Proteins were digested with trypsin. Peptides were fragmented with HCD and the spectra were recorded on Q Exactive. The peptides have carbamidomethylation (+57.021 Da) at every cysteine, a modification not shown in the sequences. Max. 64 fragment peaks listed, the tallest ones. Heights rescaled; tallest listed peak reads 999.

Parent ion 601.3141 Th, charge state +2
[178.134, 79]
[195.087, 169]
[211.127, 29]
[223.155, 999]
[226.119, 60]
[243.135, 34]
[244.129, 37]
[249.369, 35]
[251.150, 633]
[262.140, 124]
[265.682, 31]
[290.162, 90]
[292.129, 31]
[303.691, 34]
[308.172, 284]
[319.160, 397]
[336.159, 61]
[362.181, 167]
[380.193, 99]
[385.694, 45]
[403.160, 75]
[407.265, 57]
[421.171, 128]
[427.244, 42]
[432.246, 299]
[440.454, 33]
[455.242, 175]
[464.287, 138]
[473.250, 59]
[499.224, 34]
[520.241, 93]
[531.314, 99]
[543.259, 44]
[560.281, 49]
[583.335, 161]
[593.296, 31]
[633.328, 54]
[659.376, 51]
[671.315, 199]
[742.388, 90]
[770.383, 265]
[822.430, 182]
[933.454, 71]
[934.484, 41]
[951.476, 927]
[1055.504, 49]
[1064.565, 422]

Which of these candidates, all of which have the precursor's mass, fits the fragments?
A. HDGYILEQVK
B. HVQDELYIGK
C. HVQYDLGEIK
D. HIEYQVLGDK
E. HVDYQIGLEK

Candidate D. Matched b and y ion counts: 2 for A, 2 for B, 2 for C, 16 for D and 2 for E.

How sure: near certain
Fragment matches: {"223.155": "a2", "243.135": "internal IE", "244.129": "y2-H2O", "251.150": "b2", "262.140": "y2", "292.129": "internal YQ", "319.160": "y3", "336.159": "b5 2+", "362.181": "b3-H2O", "380.193": "b3", "385.694": "b6 2+", "403.160": "internal EYQ-H2O", "421.171": "internal EYQ", "432.246": "y4", "520.241": "internal EYQV", "531.314": "y5", "543.259": "b4", "659.376": "y6", "671.315": "b5", "742.388": "a6", "770.383": "b6", "822.430": "y7", "933.454": "y8-H2O", "951.476": "y8", "1055.504": "b9", "1064.565": "y9"}